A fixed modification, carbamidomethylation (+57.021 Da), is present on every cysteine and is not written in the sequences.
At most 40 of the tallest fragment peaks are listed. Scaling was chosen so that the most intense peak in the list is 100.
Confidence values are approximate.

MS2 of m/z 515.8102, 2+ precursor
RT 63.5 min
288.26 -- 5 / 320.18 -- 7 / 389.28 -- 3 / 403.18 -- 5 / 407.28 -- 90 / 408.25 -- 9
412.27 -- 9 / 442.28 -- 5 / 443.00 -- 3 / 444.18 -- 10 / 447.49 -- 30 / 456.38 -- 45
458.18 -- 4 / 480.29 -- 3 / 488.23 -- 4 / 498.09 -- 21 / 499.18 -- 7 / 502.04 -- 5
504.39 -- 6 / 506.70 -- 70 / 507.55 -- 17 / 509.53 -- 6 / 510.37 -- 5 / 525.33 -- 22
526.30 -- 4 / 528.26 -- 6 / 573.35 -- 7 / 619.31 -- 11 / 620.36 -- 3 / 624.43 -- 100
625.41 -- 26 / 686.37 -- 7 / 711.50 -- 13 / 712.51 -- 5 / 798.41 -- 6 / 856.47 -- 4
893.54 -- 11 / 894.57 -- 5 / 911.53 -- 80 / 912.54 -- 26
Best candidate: LIGQIVSSIT
Confidence: 99%
Alternative assignments: none found
Calculated mass: 1029.6070 Da
Backbone bonds with an ion: 6 of 9
Observed mass: 1029.606 Da
Annotation:
288.26 -- 5 [none] / 320.18 -- 7 [y(3)] / 389.28 -- 3 [y(4)-H2O] / 403.18 -- 5 [none] / 407.28 -- 90 [y(4)] / 408.25 -- 9 [y(4)+i]
412.27 -- 9 [b(4)] / 442.28 -- 5 [none] / 443.00 -- 3 [none] / 444.18 -- 10 [none] / 447.49 -- 30 [none] / 456.38 -- 45 [none]
458.18 -- 4 [none] / 480.29 -- 3 [none] / 488.23 -- 4 [y(5)-H2O] / 498.09 -- 21 [none] / 499.18 -- 7 [none] / 502.04 -- 5 [none]
504.39 -- 6 [none] / 506.70 -- 70 [prec-H2O^2] / 507.55 -- 17 [none] / 509.53 -- 6 [none] / 510.37 -- 5 [none] / 525.33 -- 22 [b(5)]
526.30 -- 4 [b(5)+i] / 528.26 -- 6 [none] / 573.35 -- 7 [none] / 619.31 -- 11 [y(6)] / 620.36 -- 3 [y(6)+i] / 624.43 -- 100 [b(6)]
625.41 -- 26 [b(6)+i] / 686.37 -- 7 [none] / 711.50 -- 13 [b(7)] / 712.51 -- 5 [b(7)+i] / 798.41 -- 6 [b(8)] / 856.47 -- 4 [none]
893.54 -- 11 [b(9)-H2O] / 894.57 -- 5 [none] / 911.53 -- 80 [b(9)] / 912.54 -- 26 [b(9)+i]

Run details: Species of origin: Mus musculus. Conditions of this sample: strain: C57BL/6; material: brain cortex. Protease used: trypsin. The measurements used Orbitrap Fusion Lumos as the mass spectrometer and CID for fragmentation. Low-resolution MS/MS; allow 0.5 m/z on fragment masses.